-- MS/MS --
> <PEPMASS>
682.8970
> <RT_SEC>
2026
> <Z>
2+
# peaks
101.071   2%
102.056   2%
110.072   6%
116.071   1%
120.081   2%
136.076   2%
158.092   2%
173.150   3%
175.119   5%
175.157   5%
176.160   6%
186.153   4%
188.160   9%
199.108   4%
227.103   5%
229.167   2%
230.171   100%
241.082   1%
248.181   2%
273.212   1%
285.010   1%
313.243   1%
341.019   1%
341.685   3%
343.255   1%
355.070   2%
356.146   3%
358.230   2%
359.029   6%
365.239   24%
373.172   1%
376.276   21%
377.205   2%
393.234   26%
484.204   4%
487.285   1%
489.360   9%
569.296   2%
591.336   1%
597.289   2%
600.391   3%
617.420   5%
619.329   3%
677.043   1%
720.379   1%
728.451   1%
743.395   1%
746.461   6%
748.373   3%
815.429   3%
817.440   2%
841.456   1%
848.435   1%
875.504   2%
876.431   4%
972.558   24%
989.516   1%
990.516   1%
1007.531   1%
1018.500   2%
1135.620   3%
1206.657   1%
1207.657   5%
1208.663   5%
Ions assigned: 376.276 = y1+ | 489.360 = y2+ | 617.420 = y3+ | 746.461 = y4+ | 875.504 = y5+ | 972.558 = y6+ | 393.234 = b1+ | 619.329 = b3+ | 748.373 = b4+ | 876.431 = b5+ | 989.516 = b6+ | 600.391 = y3-NH3+ | 728.451 = y4-H2O+ | 365.239 = a1+ | 591.336 = a3+ | 720.379 = a4+ | 848.435 = a5+ | 356.146 = int(PEE) | 484.204 = int(PEEQ) | 597.289 = int(PEEQL) | 101.071 = Imm-Q | 102.056 = Imm-E | 136.076 = Imm-Y | 230.171 = cleaved tag | 990.516 = b6+ 13C
Peptide: [+229.1629]-YPEEQLK[+229.1629] [near certain]
Formula: C57[13C]8H103N11[15N]2O18
Calculated monoisotopic mass: 1363.7753 Da
Mass error: +3.0 ppm
Matched intensity: 70%
Bond coverage: 6 of 6
Neutral mass: 1363.779 Da
Order not fixed by the main ion series: none

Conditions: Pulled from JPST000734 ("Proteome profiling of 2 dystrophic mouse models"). The sample was prepared from Mus musculus. Recorded for this sample: strain: C57BL/6 background; material: tibialis anterior muscle; health: mixed: healthy and Duchenne muscular dystrophy models; multiplexed genotypes: wild type, mdx, mdx52 (3 mice each); fraction: IEF fraction 49. Proteins were digested with trypsin. Instrument: Q Exactive (fragmentation by HCD).